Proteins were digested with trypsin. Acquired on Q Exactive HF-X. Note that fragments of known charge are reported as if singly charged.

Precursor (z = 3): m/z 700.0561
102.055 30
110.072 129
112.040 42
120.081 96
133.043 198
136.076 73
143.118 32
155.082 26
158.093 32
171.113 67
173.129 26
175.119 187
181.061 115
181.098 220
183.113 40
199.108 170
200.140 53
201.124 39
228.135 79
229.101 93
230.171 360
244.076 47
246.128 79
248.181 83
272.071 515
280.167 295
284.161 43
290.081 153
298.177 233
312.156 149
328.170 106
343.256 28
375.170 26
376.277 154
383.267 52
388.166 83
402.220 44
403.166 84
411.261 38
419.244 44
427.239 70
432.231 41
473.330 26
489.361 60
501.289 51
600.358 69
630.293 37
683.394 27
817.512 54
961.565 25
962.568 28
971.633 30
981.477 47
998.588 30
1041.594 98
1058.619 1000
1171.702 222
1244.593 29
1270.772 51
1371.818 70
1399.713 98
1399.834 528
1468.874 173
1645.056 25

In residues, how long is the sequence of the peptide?
Residue count: 17.

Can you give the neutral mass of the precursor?
It comes to 2097.146 Da, via (m/z − 1.00728) × 3.

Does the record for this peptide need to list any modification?
Yes, record acetylation on the N-terminus, carbamidomethylation on C2 and a TMT 6/10/11-plex tag on K15.

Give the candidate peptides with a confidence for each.
- [Acetyl]-SC[Carbamidomethyl]INLPTVLPGSPSK[TMT6plex]TR (99%)

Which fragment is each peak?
{"175.119": "y1", "817.512": "y5", "961.565": "y7", "1058.619": "y8", "1171.702": "y9", "1270.772": "y10", "1371.818": "y11", "1468.874": "y12", "290.081": "b2", "403.166": "b3", "630.293": "b5", "158.093": "y1-NH3", "1041.594": "y8-NH3", "272.071": "b2-H2O", "102.055": "a1", "375.170": "a3", "280.167": "internal PTV-H2O", "298.177": "internal PTV", "388.166": "internal C[Carbamidomethyl]IN", "411.261": "internal LPTV", "133.043": "immonium C(cam)", "230.171": "tag ion", "962.568": "y7 isotope"}